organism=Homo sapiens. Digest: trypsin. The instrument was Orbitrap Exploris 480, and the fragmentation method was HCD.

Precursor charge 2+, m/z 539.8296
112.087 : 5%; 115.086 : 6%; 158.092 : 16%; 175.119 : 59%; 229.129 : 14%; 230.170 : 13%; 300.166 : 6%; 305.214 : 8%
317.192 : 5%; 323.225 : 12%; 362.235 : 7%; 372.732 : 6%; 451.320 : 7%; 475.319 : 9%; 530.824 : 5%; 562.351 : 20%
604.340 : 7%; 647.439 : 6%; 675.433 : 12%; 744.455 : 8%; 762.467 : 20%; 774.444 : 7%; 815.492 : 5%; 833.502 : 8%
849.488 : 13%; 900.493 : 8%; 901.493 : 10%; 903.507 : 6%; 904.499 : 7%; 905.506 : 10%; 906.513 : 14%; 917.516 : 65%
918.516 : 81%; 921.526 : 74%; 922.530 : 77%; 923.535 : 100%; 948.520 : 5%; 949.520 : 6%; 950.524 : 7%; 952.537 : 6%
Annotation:
- Imm-R-17, 112.087
- y(1)-17, 158.092
- y(1), 175.119
- y(2)-17, 229.129
- y(3)-17, 300.166
- whole tag, 305.214
- y(3), 317.192
- b(1), 362.235
- b(2), 475.319
- precursor-18^2, 530.824
- b(3), 562.351
- y(6), 604.340
- a(4), 647.439
- b(4), 675.433
- b(5)-18, 744.455
- b(5), 762.467
- b(6)-18, 815.492
- b(6), 833.502
Candidate: [TMTpro]-GLSLSAAR
Probability: 99%
Alternatives: none close
Modifications: a TMTpro tag on the N-terminus; Molecular formula: C40[13C]7H84N12[15N]2O14; Monoisotopic mass: 1077.6467 Da; Mass error: -1.9 ppm; Backbone bonds with an ion: 7 of 7; Observed mass: 1077.645 Da; Residues whose order the peaks leave open: none